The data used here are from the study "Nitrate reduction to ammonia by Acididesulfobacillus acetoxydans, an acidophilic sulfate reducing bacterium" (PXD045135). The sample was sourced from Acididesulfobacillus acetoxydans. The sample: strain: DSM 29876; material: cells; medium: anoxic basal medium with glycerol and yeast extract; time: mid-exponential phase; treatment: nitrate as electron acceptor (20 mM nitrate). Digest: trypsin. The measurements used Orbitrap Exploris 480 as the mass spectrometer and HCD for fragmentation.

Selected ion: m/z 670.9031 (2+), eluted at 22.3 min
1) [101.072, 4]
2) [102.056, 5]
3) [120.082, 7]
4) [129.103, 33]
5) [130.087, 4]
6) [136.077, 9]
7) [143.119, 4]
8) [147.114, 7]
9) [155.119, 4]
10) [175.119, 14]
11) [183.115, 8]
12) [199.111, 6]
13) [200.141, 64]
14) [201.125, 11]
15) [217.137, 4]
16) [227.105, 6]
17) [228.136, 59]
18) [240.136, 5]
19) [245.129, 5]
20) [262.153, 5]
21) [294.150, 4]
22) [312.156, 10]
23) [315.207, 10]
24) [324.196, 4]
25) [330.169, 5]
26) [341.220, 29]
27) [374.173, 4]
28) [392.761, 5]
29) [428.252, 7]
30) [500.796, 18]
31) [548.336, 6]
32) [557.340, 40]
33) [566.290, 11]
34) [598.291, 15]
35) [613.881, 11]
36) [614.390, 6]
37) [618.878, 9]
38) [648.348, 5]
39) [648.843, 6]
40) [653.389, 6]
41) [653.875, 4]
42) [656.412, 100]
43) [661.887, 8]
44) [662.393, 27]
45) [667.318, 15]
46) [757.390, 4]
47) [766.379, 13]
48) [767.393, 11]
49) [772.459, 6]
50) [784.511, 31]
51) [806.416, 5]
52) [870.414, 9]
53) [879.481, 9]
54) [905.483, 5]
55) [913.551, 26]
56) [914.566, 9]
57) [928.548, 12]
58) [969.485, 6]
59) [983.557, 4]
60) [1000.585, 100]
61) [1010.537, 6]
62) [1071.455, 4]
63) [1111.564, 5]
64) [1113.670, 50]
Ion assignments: 175.119 [y1], 262.153 [y2], 656.412 [y6], 784.511 [y7], 392.761 [y7²⁺], 913.551 [y8], 1000.585 [y9], 500.796 [y9²⁺], 1113.670 [y10], 557.340 [y10²⁺], 613.881 [y11²⁺], 228.136 [b2], 341.220 [b3], 428.252 [b4], 983.557 [y9-NH3], 548.336 [y10-H2O²⁺], 324.196 [b3-NH3], 200.141 [a2], 662.393 [parent-NH3²⁺], 183.115 [int(LS-H2O)], 201.125 [int(LS)], 312.156 [int(LSE-H2O)], 330.169 [int(LSE)], 102.056 [imm E]
Rank 1: NLLSEKPLALSR
Estimated probability: 99%
Molecular formula: C59H105N17O18
Precursor error: +6.9 ppm
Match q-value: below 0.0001
Source protein: Oxidoreductase family, NAD-binding Rossmann fold (DEACI_3317, A0A8S0W4W3)
Location: 91-102
Measured neutral mass: 1339.792 Da
Residues whose order the peaks leave open: P7-L10